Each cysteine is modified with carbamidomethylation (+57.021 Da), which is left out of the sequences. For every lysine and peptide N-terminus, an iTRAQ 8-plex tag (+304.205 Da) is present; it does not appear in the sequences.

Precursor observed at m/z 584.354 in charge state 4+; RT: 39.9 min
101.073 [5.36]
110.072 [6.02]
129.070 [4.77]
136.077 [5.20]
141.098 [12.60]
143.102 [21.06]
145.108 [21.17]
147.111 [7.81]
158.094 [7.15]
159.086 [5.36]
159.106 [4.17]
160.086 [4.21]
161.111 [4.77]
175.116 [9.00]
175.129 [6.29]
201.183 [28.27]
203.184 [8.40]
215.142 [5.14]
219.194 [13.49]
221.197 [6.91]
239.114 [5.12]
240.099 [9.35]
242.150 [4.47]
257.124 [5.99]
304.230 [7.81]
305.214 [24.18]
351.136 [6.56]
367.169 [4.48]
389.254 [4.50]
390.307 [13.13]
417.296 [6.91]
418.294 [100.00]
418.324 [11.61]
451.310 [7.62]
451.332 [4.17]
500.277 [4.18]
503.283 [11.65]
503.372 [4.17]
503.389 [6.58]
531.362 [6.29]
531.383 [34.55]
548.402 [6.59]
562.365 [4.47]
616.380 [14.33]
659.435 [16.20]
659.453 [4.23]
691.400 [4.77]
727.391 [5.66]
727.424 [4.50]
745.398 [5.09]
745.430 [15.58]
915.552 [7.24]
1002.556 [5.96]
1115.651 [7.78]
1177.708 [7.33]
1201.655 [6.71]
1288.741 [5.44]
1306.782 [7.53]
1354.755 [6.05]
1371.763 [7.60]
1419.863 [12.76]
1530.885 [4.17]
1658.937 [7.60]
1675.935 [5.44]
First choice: LIQQQLEKELNTLR, 99%
PTMs: only the fixed ones | Calculated mass: 2333.3892 Da | Share of listed intensity explained: 49% | Backbone bonds with an ion: 10 of 13 | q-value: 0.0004 | Protein's organism: Mus musculus | Measured neutral mass: 2333.387 Da | Residues the ladder does not order: L10-N11, T12-L13
Annotated peaks: {"y(1)": 175.12, "y(3)": 389.25, "y(5)": 616.38, "y(6)": 745.43, "y(7)": 1177.71, "y(8)": 1306.78, "y(9)": 1419.86, "y(11)": 1675.94, "b(1)": 418.29, "b(2)": 531.38, "b(3)": 659.44, "b(5)": 915.55, "y(1)-NH3": 158.09, "y(8)-H2O": 1288.74, "y(10)-NH3": 1530.89, "y(11)-NH3": 1658.94, "a(1)": 390.31, "a(2)": 503.39, "IQ internal": 242.15, "QQ internal": 257.12, "tag ion": 305.21}

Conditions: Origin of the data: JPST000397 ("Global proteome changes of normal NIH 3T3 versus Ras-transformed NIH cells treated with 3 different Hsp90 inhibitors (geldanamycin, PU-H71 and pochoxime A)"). The biological material was derived from Mus musculus. Sample conditions: material: cultured fibroblast cells; time: 24 h treatment; medium: DMEM with 10% fetal bovine serum; mixed in run: normal NIH-3T3 and Ras-transformed NIH-3T3 cells treated with vehicle (DMSO), geldanamycin, PU-H71 or pochoxime A. The digesting enzyme was trypsin. The instrument was TripleTOF 5600.